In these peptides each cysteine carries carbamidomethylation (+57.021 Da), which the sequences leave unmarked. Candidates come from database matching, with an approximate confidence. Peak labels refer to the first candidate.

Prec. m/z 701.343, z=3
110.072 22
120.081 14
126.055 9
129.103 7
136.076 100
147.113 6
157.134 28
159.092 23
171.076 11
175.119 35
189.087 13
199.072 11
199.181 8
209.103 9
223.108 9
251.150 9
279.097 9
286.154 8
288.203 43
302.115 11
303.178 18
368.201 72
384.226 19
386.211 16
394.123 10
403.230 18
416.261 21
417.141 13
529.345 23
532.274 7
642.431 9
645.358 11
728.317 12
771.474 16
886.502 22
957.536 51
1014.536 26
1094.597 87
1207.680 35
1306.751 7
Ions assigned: 175.119 is y1 +R, 303.178 is y3 +GA, 416.261 is y4 +I, 529.345 is y5 +L, 642.431 is y6 +I, 771.474 is y7 +E, 886.502 is y8 +D, 957.536 is y9 +A, 1094.597 is y10 +H, 1207.680 is y11 +I, 1306.751 is y12 +V, 286.154 is y3-NH3, 199.072 is b2-H2O, 189.087 is a2, 209.103 is int(HA), 251.150 is int(IH), 279.097 is int(YD), 302.115 is int(DW), 394.123 is int(YDD), 417.141 is int(DDW), 110.072 is Imm-H, 136.076 is Imm-Y, 159.092 is Imm-W
Interpretation: ESYDDWVIHADEILIGAR, 0.99
Mods: none; Elemental formula: C94H140N24O31; Share of listed intensity explained: 64%; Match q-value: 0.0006; Order not shown by the fragments: E1-W6, G16-A17

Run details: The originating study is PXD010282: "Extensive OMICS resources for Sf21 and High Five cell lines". Species in the dataset: Spodoptera frugiperda and Trichoplusia ni. Recorded for this sample: strain: Sf21; material: cells; extract: tryptic peptides, high pH reversed-phase prefractionated; method: MaxQuant Andromeda peak list, HCD FTMS. Proteolysis: trypsin. Processing: isotope clusters collapsed and converted to charge 1; other peaks left as measured.